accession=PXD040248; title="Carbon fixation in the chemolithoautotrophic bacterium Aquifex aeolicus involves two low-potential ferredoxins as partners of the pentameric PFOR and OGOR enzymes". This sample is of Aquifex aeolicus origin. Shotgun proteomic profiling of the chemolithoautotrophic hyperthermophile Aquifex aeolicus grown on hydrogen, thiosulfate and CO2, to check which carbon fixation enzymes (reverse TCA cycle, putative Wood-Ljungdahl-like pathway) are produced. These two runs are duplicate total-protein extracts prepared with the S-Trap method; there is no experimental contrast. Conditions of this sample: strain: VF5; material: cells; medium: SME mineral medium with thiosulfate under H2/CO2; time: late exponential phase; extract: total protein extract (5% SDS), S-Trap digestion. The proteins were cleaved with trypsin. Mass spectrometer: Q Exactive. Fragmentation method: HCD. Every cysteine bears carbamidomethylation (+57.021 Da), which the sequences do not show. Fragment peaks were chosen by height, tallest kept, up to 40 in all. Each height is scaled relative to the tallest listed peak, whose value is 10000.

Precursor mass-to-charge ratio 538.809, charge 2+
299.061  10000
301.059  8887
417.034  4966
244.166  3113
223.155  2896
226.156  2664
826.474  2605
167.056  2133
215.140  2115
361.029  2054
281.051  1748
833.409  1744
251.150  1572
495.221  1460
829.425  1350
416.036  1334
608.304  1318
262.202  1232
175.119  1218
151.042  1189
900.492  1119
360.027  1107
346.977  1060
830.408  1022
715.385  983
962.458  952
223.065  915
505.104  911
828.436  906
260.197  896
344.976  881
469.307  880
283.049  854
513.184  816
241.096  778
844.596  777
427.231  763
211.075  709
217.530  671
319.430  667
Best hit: HIEDLPKPK
Posterior probability: 99%
Mods: none | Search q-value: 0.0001 | Order not shown by the fragments: H1-I2, E3-D4, P6-K7, P8-K9
Fragment matches:
299.061  10000 unassigned
301.059  8887 unassigned
417.034  4966 unassigned
244.166  3113 y2
223.155  2896 a2
226.156  2664 y2-H2O
826.474  2605 y7
167.056  2133 unassigned
215.140  2115 unassigned
361.029  2054 unassigned
281.051  1748 unassigned
833.409  1744 unassigned
251.150  1572 b2
495.221  1460 b4
829.425  1350 unassigned
416.036  1334 unassigned
608.304  1318 b5
262.202  1232 unassigned
175.119  1218 unassigned
151.042  1189 unassigned
900.492  1119 unassigned
360.027  1107 unassigned
346.977  1060 unassigned
830.408  1022 unassigned
715.385  983 unassigned
962.458  952 unassigned
223.065  915 unassigned
505.104  911 unassigned
828.436  906 unassigned
260.197  896 unassigned
344.976  881 unassigned
469.307  880 unassigned
283.049  854 unassigned
513.184  816 unassigned
241.096  778 unassigned
844.596  777 unassigned
427.231  763 unassigned
211.075  709 unassigned
217.530  671 unassigned
319.430  667 unassigned